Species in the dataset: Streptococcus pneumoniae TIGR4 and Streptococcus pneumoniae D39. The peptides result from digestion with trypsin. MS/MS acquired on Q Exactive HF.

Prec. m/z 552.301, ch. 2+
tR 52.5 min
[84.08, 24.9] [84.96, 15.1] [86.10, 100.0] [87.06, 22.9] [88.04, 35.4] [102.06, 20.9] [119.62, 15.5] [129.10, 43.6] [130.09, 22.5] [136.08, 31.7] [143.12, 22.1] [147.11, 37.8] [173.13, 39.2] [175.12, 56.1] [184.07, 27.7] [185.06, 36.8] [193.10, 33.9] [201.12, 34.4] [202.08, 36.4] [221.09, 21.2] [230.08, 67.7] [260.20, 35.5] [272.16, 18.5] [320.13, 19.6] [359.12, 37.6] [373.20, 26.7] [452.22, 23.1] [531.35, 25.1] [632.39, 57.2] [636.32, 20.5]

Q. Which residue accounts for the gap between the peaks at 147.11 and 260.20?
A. Delta = 113.09; match: leucine or isoleucine (L/I) (residue mass 113.08).

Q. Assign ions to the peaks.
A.
84.08  immonium K-NH3
86.10  immonium L/I
87.06  a1
88.04  immonium D
102.06  immonium E
129.10  y1-H2O
130.09  y1-NH3
147.11  y1
202.08  a2
230.08  b2
260.20  y2
359.12  b3
531.35  y5
632.39  y6

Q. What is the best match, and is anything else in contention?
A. NDELTTAVIK, 0.99

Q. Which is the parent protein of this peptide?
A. Maltooligosaccharide ABC transporter solute-binding lipoprotein (malX, P59213, Streptococcus pneumoniae), residues 358 to 367.

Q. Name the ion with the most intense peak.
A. Ion immonium L/I is the peak at m/z 86.10: the immonium ion of leucine or isoleucine.

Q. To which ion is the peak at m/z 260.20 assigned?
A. What appears at m/z 260.20 is y2, namely the last 2 residues (IK), charge 1+.